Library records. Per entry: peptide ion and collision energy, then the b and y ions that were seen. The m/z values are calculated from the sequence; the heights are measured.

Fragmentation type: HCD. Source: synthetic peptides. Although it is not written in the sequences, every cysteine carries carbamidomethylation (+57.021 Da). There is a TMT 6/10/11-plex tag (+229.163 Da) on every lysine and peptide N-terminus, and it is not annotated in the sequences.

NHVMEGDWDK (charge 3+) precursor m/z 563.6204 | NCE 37
241.140	260	b2 2+
290.674	270	b3 2+
344.213	190	b1
356.194	50	b4 2+
376.276	400	y1
420.715	40	b5 2+
449.226	20	b6 2+
481.272	999	b2
491.303	390	y2
506.740	50	b7 2+
580.340	240	b3
677.382	220	y3
711.381	60	b4
792.409	60	y4
840.424	30	b5
849.430	150	y5
897.445	10	b6
978.473	90	y6
1012.472	70	b7
1109.513	50	y7

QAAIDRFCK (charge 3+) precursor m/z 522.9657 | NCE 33
120.081	160	imm. F
268.657	70	y2 2+
342.191	60	y3 2+
358.229	240	b1
376.276	450	y1
420.242	999	y4 2+
429.266	150	b2
442.761	260	b6 2+
477.755	30	y5 2+
500.303	370	b3
516.295	20	b7 2+
534.297	50	y6 2+
536.306	410	y2
569.816	80	y7 2+
596.311	40	b8 2+
605.334	719	y8 2+
613.387	190	b4
683.375	240	y3
728.414	330	b5

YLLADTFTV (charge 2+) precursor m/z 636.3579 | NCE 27
118.086	60	y1
219.134	999	y2
366.202	40	y3
506.318	80	b2
619.402	280	b3
690.439	230	b4
805.466	539	b5
906.513	989	b6
1053.582	549	b7
1154.630	50	b8

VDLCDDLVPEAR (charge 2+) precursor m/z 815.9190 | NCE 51
175.119	480	y1
246.156	549	y2
329.239	220	b1
375.199	20	y3
400.219	20	y7 2+
444.266	999	b2
472.251	250	y4
557.350	180	b3
571.320	30	y5
684.404	150	y6
717.380	60	b4
799.431	50	y7
832.407	160	b5
947.434	390	b6
1060.518	10	b7

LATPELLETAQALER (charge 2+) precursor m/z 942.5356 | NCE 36
175.119	310	y1
304.162	30	y2
343.254	679	b1
414.291	799	b2
417.246	40	y3
488.283	60	y4
515.339	819	b3
616.341	50	y5
685.370	20	y12 2+
687.378	60	y6
741.434	220	b5
788.426	250	y7
854.518	250	b6
917.469	120	y8
967.603	130	b7
1030.553	150	y9
1096.645	140	b8
1143.637	170	y10
1197.693	50	b9
1268.730	50	b10
1272.679	60	y11
1369.732	999	y12
1396.788	40	b11
1467.826	40	b12
1470.780	270	y13
1541.817	430	y14
1580.910	20	b13
1709.952	60	b14

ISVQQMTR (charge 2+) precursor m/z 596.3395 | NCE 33
175.119	659	y1
276.167	80	y2
343.254	609	b1
407.207	80	y3
430.286	250	b2
529.355	380	b3
535.266	50	y4
657.413	480	b4
663.324	200	y5
762.393	120	y6
785.472	599	b5
849.425	999	y7
916.512	280	b6
1017.560	260	b7

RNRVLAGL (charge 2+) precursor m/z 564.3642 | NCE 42
132.102	593	y1
189.123	779	y2
260.160	252	y3
378.246	165	b4 2+
386.271	428	b1
434.788	362	b5 2+
470.306	187	b6 2+
498.817	362	b7 2+
500.314	999	b2
628.414	263	y6
742.457	296	y7